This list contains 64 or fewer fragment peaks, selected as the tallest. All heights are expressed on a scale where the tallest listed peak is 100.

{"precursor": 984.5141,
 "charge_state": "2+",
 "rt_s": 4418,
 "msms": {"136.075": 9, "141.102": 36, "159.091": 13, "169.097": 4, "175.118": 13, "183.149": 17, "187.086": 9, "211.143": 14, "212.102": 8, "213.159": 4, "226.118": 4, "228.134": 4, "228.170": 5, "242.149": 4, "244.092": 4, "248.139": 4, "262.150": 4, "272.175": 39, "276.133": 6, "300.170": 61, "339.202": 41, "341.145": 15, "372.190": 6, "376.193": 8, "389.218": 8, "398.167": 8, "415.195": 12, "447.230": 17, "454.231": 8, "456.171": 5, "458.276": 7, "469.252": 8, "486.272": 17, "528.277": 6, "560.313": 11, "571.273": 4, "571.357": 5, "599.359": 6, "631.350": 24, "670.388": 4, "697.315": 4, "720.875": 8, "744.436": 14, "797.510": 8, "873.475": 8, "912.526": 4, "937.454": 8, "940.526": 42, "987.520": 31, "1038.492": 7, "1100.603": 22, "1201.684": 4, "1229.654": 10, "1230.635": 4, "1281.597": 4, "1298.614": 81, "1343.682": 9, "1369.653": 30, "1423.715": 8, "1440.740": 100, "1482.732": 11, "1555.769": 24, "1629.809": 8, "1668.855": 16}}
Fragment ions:
175.118 y1
262.150 y2
376.193 y3
447.230 y4
560.313 y5
631.350 y6
744.436 y7
873.475 y8
987.520 y9
1100.603 y10
1229.654 y11
1343.682 y12
1440.740 y13
720.875 y13 2+
1555.769 y14
1668.855 y15
300.170 b2
528.277 b4
1423.715 y13-NH3
272.175 a2
212.102 int(PN)
228.134 int(IN)
244.092 int(NE)
341.145 int(PNE)
415.195 int(WLD)
454.231 int(PNEI)
456.171 int(DPNE)
697.315 int(PNEINE)
159.091 immonium W
Call: IWLDPNEINEIALANSR
Probability: 99%
Lower-ranked matches: none close
Mods: none
Formula: C87H138N24O28
Monoisotopic mass: 1967.0112 Da
Mass error: +1.2 ppm
Backbone bonds with an ion: 15 of 16
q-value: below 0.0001
Order not shown by the fragments: I1-W2

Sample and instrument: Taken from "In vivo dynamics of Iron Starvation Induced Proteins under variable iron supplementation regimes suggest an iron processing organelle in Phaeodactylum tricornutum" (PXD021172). The sample under study is from Phaeodactylum tricornutum. Experimental condition: material: cells. Proteins were digested with trypsin. The experiment used Q Exactive Plus as its mass spectrometer.